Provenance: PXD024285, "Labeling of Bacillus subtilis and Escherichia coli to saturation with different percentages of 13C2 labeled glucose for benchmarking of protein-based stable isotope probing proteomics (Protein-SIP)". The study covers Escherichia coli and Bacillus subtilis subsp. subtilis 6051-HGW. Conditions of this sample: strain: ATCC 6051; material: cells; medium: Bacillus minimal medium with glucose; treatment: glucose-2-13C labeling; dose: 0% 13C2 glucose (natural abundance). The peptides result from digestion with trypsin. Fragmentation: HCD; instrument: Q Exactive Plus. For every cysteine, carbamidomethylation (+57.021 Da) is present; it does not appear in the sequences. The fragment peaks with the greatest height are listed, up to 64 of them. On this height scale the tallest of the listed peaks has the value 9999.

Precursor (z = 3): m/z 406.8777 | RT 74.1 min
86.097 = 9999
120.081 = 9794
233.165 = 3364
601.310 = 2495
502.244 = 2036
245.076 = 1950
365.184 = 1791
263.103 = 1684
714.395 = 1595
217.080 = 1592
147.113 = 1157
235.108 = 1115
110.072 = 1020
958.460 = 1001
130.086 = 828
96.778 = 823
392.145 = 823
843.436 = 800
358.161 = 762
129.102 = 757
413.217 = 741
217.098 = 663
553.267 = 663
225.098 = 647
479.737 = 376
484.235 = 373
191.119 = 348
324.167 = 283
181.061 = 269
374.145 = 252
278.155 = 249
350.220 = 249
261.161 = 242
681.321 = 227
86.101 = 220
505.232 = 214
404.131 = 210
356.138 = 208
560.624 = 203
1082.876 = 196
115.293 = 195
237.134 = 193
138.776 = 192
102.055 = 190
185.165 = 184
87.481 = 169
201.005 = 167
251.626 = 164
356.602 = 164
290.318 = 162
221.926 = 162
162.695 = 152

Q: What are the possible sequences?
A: LFDEIVHSMK (confidence 99%)

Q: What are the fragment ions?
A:
- 147.113: y1
- 278.155: y2
- 365.184: y3
- 502.244: y4
- 251.626: y4²⁺
- 601.310: y5
- 714.395: y6
- 843.436: y7
- 958.460: y8
- 479.737: y8²⁺
- 553.267: y9²⁺
- 261.161: b2
- 505.232: b4
- 129.102: y1-H2O
- 130.086: y1-NH3
- 484.235: y4-H2O
- 413.217: y7-H2O²⁺
- 233.165: a2
- 217.080: internal-DE-CO
- 225.098: internal-HS
- 235.108: internal-FD-CO
- 237.134: internal-VH
- 245.076: internal-DE
- 263.103: internal-FD
- 324.167: internal-VHS
- 350.220: internal-IVH
- 356.138: internal-HSM
- 358.161: internal-DEI
- 392.145: internal-FDE
- 86.097: imm. L/I
- 102.055: imm. E
- 110.072: imm. H
- 120.081: imm. F

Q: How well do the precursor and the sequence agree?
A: -0.1 ppm, based on a calculated m/z of 406.8778.

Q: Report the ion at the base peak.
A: At m/z 86.097 the ion is imm. L/I, which denotes the immonium ion of leucine or isoleucine.

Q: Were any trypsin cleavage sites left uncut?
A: Count: 0.

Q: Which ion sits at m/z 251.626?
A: The ion observed at m/z 251.626 is y4²⁺. It represents the last 4 residues (HSMK), charge 2+.